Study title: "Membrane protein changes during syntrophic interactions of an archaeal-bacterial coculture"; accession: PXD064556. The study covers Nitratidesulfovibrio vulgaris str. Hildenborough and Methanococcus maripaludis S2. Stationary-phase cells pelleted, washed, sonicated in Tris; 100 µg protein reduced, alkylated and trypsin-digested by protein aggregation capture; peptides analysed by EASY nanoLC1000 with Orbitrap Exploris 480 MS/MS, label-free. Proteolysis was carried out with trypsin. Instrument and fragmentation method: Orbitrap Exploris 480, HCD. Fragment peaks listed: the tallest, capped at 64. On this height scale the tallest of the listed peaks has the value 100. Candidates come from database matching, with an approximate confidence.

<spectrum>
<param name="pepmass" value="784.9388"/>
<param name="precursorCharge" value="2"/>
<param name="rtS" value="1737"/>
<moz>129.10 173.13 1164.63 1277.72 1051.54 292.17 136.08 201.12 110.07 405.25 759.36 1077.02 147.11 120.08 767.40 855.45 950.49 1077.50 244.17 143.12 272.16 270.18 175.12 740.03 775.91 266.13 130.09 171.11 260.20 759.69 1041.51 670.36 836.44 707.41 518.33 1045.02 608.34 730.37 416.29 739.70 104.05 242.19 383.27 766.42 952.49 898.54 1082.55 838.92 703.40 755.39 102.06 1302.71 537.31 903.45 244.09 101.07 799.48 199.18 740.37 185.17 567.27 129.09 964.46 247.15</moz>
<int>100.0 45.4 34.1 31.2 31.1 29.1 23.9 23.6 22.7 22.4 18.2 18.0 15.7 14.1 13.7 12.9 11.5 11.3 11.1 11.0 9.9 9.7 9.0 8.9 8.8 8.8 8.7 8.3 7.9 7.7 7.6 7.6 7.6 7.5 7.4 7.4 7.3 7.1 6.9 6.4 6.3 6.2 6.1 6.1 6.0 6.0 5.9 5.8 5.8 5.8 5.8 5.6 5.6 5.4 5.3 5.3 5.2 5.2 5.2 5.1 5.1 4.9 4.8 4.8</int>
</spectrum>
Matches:
* YKIITNEVANYLK (very high)
PTMs: none | Molecular formula: C73H117N17O21 | Monoisotopic mass: 1567.8610 Da | Matched intensity: 46% | Bond coverage: 11 of 12 | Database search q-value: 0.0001 | Protein: Pyruvate carboxylase subunit B (pycB, Q6M0D1) | Protein's organism: Methanococcus maripaludis | Precursor neutral mass: 1567.863 Da
Labelled peaks:
Imm-E 102.06
y1-H2O 129.10
y1-NH3 130.09
Imm-Y 136.08
y1 147.11
y2-H2O 242.19
y2 260.20
b2 292.17
b3 405.25
b4 518.33
y4 537.31
y5 608.34
y12++ 703.40
y6 707.41
y7 836.44
y8 950.49
y9 1051.54
y10 1164.63
y11 1277.72